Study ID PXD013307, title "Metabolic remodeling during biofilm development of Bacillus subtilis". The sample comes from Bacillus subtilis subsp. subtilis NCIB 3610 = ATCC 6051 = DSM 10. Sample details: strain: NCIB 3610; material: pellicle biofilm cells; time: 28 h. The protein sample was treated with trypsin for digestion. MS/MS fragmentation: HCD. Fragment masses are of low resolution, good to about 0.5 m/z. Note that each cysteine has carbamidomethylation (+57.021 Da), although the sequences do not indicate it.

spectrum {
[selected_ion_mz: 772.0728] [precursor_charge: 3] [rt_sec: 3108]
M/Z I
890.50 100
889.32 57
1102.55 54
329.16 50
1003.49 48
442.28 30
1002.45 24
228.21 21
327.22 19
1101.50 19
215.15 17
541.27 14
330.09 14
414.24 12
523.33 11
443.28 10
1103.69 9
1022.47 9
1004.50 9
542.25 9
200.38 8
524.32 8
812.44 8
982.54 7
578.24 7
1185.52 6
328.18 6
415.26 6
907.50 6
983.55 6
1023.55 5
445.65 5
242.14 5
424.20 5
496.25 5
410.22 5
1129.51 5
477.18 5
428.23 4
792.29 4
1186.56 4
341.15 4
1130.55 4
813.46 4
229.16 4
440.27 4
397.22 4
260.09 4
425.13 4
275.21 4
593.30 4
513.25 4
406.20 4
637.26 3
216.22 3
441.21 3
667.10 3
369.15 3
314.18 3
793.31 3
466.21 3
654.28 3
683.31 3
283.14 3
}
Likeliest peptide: KLNLVDELGFYDDTITAMKK, 99%
Chemical formula: C104H168N24O33S; Monoisotopic mass: 2313.1926 Da; Error: +1.7 ppm; Cleavages seen: 10 of 19; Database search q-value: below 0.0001; Protein's organism: Bacillus subtilis; Stretches of unproven order: K1-L2, N3-D6, E7-G9, T14-I15
Ion assignments:
b2 242.14
y2 275.21
y3 406.20
y4 477.18
y5 578.24
y10++ 593.30
y11++ 667.10
b6 683.31
y7 792.29
y8-NH3 890.50
b9 982.54
b9 M+1 983.55
y9 1022.47
y9 M+1 1023.55
b10 1129.51
b10 M+1 1130.55
y10 1185.52
y10 M+1 1186.56